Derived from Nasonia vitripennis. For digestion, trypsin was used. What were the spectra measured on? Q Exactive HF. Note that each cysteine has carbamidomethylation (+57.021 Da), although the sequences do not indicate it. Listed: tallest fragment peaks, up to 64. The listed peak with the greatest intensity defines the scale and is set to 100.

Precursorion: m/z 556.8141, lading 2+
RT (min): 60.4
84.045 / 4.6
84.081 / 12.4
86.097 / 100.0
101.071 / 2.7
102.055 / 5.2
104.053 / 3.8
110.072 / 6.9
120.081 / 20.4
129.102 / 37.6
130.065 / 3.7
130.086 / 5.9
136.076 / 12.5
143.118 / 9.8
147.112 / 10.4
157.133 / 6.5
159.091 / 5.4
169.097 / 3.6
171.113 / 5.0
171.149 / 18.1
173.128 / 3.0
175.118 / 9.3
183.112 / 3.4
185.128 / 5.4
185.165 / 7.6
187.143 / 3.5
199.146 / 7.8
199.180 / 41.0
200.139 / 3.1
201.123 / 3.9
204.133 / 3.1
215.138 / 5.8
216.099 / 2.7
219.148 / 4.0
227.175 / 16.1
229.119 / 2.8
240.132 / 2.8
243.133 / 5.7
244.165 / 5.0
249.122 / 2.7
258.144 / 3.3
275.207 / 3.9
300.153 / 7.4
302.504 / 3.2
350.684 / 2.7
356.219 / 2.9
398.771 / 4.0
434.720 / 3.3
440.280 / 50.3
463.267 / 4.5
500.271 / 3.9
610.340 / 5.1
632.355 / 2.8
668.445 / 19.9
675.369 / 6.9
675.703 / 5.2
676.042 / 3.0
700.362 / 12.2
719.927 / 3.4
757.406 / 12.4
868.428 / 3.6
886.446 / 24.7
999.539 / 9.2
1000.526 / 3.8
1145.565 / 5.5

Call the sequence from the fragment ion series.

Precursor neutral mass is 1111.614 Da (m/z 556.8141, charge state 2+).

y series, reading in from the C-terminus, initial value water plus a proton (19.018):
y1 147.112: +128.094 = K
y2 275.207: +128.095 = K
y4 463.267: +188.060 = possibly G + M, or S + T
y5 610.340: +147.073 = F
y6 757.406: +147.066 = F
y7 886.446: +129.040 = E
y8 999.539: +113.093 = L/I
End of the y ladder to MH+: 113.08 = L/I

For the b series, read from the N-terminus and start from a proton (1.007):
b2 227.175: +226.168 = a gap consistent with L/I + L/I
b3 356.219: +129.044 = E

Sequence with mass gaps: LLEFF[188.060]KK. Leu and Ile weigh the same, so both are written L.

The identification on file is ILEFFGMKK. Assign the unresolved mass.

188.060 Da is GM, whose residues add up to 188.062.
The whole peptide comes to 1111.610 Da, against 1111.614 measured.

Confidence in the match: 0.99
Peak identities: 84.05: imm. E-H2O, 84.08: imm. K-NH3, 86.10: imm. L/I, 102.06: imm. E, 104.05: imm. M, 120.08: imm. F, 129.10: y1-H2O, 130.09: y1-NH3, 147.11: y1, 199.18: a2, 215.14: LE-CO internal, 227.18: b2, 243.13: LE internal, 275.21: y2, 356.22: b3, 434.72: y7-H2O 2+, 463.27: y4, 500.27: y8 2+, 610.34: y5, 757.41: y6, 868.43: y7-H2O, 886.45: y7, 999.54: y8